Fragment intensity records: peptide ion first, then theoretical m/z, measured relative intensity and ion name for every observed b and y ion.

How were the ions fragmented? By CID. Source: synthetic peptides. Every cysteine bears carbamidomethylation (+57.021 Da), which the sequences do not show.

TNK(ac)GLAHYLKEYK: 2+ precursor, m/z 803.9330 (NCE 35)
310.176	500	y(2)
314.177	10	b(6)^2
386.203	290	b(3)
422.234	90	y(6)^2
439.219	260	y(3)
443.225	100	b(4)
464.238	30	b(8)^2
490.764	30	y(7)^2
526.282	120	y(8)^2
556.309	120	b(5)
567.314	250	y(4)
582.824	20	y(9)^2
584.827	90	b(10)^2
611.335	100	y(10)^2
627.346	100	b(6)
649.349	579	b(11)^2
680.398	300	y(5)
696.388	559	y(11)^2
730.880	999	b(12)^2
753.409	220	y(12)^2
764.405	360	b(7)
843.461	390	y(6)
927.468	410	b(8)
980.520	679	y(7)
1040.552	769	b(9)
1051.557	639	y(8)
1164.641	130	y(9)
1168.647	539	b(10)
1221.663	529	y(10)
1297.690	330	b(11)
1391.768	40	y(11)
1460.753	150	b(12)

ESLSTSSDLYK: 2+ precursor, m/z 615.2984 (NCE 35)
310.176	151	y(2)
313.163	19	y(5)^2
330.166	38	b(3)
417.198	38	b(4)
423.260	57	y(3)
507.261	113	y(9)^2
518.246	19	b(5)
538.287	113	y(4)
625.319	320	y(5)
712.351	999	y(6)
813.399	698	y(7)
900.431	603	y(8)
1013.515	151	y(9)
1083.484	19	b(10)

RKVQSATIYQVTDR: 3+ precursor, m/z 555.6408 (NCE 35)
175.119	50	y(1)
256.669	10	b(4)^2
285.203	10	b(2)
290.146	60	y(2)
300.185	60	b(5)^2
309.664	30	y(5)^2
335.703	40	b(6)^2
384.272	60	b(3)
386.227	80	b(7)^2
391.194	509	y(3)
442.769	360	b(8)^2
447.738	50	y(7)^2
490.262	649	y(4)
498.261	100	y(8)^2
512.330	150	b(4)
524.301	270	b(9)^2
533.780	100	y(9)^2
588.330	240	b(10)^2
599.362	30	b(5)
618.321	569	y(5)
637.864	260	b(11)^2
641.325	10	y(11)^2
670.399	130	b(6)
688.388	80	b(12)^2
745.902	190	b(13)^2
754.907	30	y(13)^2
771.447	130	b(7)
781.384	999	y(6)
884.531	210	b(8)
894.468	150	y(7)
995.516	120	y(8)
1047.595	40	b(9)

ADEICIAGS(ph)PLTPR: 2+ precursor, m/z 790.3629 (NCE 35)
272.172	999	y(2)
316.114	90	b(3)
373.219	819	y(3)
429.198	160	b(4)
439.710	20	y(8)^2
486.303	40	y(4)
576.268	100	y(10)^2
583.356	859	y(5)
589.229	200	b(5)
632.810	100	y(11)^2
697.331	50	y(12)^2
702.313	539	b(6)
750.355	320	y(6)
754.844	100	y(13)^2
773.350	969	b(7)
807.376	869	y(7)
830.371	180	b(8)
878.413	939	y(8)
991.497	310	y(9)
997.370	60	b(9)
1151.528	290	y(10)
1207.506	370	b(11)
1264.612	10	y(11)
1308.554	410	b(12)